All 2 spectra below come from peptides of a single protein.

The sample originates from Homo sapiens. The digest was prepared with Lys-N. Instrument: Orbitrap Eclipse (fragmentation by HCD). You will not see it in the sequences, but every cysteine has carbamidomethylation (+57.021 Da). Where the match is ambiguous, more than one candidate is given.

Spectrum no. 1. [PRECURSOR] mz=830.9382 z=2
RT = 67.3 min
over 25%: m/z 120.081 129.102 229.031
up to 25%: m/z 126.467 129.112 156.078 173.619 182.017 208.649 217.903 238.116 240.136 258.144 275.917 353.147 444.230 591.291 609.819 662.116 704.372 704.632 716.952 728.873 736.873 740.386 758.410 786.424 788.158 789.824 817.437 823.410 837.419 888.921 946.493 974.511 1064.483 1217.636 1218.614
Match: KEWFLQAAKDPSAVA (99%)
Peak labels: 120.081 immonium F, 240.136 b2-18, 258.144 b2, 444.230 b3, 591.291 b4, 704.372 b5, 736.873 b13(2+), 740.386 y8-18, 758.410 y8, 786.424 b14(2+), 974.511 b8, 1217.636 b10

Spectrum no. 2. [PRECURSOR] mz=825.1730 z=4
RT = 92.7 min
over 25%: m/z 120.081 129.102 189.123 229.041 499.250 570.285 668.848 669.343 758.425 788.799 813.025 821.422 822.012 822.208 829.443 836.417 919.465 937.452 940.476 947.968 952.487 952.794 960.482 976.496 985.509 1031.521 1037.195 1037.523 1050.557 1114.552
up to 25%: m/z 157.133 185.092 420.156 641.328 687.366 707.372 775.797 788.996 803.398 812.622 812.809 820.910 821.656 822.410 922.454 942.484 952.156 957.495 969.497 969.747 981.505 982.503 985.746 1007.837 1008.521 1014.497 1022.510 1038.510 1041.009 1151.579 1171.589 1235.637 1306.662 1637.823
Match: KTFTTQETITNAETAKEWFLQAAKDPSAVA (99%)
Peak labels: 120.081 immonium F, 185.092 int PS, 189.123 y2, 668.848 b12(2+), 669.343 y7-18, 687.366 y7, 707.372 b6, 820.910 precursor-17(4+), 821.422 y23(3+), 822.410 y15-17(2+), 829.443 y9, 836.417 b7, 919.465 b8-18, 937.452 b8, 940.476 y10-17, 947.968 b17(2+), 952.156 b25(3+), 952.487 b25(3+)+i, 957.495 y10, 981.505 y18(2+), 1008.521 y19-17(2+), 1037.195 b28(3+), 1037.523 b28(3+)+i, 1041.009 b18(2+), 1050.557 b9, 1114.552 b19(2+), 1151.579 b10, 1637.823 b15

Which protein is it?
Glucose-6-phosphate isomerase (GPI, P06744).

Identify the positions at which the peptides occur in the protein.
KTFTTQETITNAETAKEWFLQAAKDPSAVA (211-240), KEWFLQAAKDPSAVA (226-240).

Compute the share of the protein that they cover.
Residue count: 30 covered of 558 total (5%).